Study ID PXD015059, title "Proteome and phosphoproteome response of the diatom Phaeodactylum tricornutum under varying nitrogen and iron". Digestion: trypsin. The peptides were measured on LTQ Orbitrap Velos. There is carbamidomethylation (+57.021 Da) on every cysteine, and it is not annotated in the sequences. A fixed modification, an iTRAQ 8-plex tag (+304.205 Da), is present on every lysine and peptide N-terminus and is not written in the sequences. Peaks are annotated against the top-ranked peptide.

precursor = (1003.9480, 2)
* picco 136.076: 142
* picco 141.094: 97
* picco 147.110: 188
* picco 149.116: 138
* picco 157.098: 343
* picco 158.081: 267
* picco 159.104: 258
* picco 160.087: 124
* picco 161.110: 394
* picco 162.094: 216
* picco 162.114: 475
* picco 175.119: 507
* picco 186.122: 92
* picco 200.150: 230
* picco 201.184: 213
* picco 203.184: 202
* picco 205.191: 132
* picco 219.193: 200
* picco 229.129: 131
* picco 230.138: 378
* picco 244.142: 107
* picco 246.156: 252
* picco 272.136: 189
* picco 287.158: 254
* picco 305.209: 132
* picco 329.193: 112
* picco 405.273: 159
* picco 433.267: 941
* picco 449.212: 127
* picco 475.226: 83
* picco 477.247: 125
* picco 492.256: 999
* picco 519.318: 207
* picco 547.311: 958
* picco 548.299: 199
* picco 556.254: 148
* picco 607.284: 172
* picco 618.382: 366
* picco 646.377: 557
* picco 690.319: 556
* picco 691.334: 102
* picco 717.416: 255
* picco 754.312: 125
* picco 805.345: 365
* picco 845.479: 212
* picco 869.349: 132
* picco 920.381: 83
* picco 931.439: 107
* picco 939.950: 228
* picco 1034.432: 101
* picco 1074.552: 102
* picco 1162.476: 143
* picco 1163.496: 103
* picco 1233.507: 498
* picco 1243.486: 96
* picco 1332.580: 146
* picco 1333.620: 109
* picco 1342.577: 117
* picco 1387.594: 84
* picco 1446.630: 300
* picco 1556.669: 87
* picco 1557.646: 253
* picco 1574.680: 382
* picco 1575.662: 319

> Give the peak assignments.
y_1 175.119, y_2 246.156, y_4 556.254, b_1 433.267, b_2 547.311, b_3 646.377, b_4 717.416, b_5 845.479, b_7 1074.552, y_2-NH3 229.129, y_3-CH4SO 329.193, y_4-CH4SO 492.256, y_5-CH4SO 607.284, y_7-CH4SO 869.349, a_1 405.273, a_2 519.318, a_3 618.382, Imm-Y 136.076

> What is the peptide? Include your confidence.
QNVAQNDDM[Oxidation]DYM[Oxidation]AR (99%)

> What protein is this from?
Transketolase (PTTT1_LOCUS46362, A0A8J9SVE5), residues 542 to 555 (shared; other genes: 1).